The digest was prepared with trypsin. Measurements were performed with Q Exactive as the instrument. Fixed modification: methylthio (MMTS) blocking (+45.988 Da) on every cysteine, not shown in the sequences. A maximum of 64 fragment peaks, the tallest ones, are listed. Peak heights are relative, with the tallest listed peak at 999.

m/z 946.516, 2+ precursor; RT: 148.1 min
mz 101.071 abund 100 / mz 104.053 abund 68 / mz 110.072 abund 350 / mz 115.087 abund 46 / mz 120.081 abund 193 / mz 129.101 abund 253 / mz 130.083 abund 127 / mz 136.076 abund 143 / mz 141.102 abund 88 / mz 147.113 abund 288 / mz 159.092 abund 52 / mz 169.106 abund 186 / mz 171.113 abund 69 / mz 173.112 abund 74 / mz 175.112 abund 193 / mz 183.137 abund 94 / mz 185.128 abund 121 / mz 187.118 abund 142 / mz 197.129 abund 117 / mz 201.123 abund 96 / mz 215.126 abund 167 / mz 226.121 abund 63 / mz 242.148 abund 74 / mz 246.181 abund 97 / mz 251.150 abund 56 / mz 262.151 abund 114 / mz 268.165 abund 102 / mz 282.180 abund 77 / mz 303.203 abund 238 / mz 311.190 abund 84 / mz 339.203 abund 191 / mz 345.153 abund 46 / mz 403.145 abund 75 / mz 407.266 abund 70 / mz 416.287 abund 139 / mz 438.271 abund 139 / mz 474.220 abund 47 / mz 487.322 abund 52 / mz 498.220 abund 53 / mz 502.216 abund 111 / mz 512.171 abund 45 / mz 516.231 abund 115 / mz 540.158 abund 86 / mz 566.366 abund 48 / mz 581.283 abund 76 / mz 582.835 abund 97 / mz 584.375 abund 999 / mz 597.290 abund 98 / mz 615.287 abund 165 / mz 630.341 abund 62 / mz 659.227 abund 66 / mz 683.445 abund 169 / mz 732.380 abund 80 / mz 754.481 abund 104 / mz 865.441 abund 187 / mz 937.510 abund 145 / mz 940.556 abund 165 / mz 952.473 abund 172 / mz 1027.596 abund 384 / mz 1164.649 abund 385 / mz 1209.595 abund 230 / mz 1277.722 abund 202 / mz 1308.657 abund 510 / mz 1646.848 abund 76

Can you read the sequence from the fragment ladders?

For precursor m/z 946.516 and charge 2+: neutral mass 1891.017 Da.

y series from the C-terminal end, starting value H2O + H+ (19.018):
y1 147.113: +128.095 = K
y2 246.181: +99.068 = V
y3 303.203: +57.022 = G
y4 416.287: +113.084 = L/I
y5 487.322: +71.035 = A
y6 584.375: +97.053 = P
y7 683.445: +99.070 = V
y8 754.481: +71.036 = A
y9 940.556: +186.075 = W
y10 1027.596: +87.040 = S
y11 1164.649: +137.053 = H
y12 1277.722: +113.073 = L/I
Gap from the last y ion to MH+: 614.30 = a gap that this step does not resolve

b ions, from the N-terminus, starting at a proton (1.007):
b? 516.231: +515.224 = a gap that this step does not resolve
b? 865.441: +349.210 = a gap that this step does not resolve
b? 952.473: +87.032 = S
b? 1209.595: +257.122 = a gap that could be A + W, or E + K
b? 1308.657: +99.062 = V
b? 1646.848: +338.191 = a gap that this step does not resolve
From: last b ion; to: whole peptide (MH+ - H2O); difference: 227.17 = a gap that could be K + V

Given the precursor mass, the b ion at 516.231 and the y ion at 1277.722 break bonds that are 99.08 apart: V

Together the steps give [515.224 Da]VLHSWAVPALGVK, with each open stretch written as its mass. Any L could be I.

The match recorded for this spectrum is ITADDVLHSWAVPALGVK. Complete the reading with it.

ITADD weighs 515.223, for the gap of 515.224.
Total: 1891.020 Da calculated, 1891.017 Da from the precursor.

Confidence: 99%
Peak labels: 110.072: H immonium, 129.101: y1-H2O, 147.113: y1, 159.092: W immonium, 171.113: int(AV), 185.128: int(AL), 197.129: b2-H2O, 242.148: int(ALG), 246.181: y2, 251.150: int(LH), 268.165: b3-H2O, 282.180: int(PAL), 303.203: y3, 339.203: int(AVPA), 345.153: int(SWA), 403.145: int(TADD), 416.287: y4, 438.271: int(PALGV), 487.322: y5, 498.220: b5-H2O, 516.231: b5, 582.835: y11^2, 584.375: y6, 597.290: b6-H2O, 683.445: y7, 754.481: y8, 865.441: b8, 937.510: prec-H2O^2, 940.556: y9, 952.473: b9, 1027.596: y10, 1164.649: y11, 1209.595: b11, 1277.722: y12, 1308.657: b12, 1646.848: b16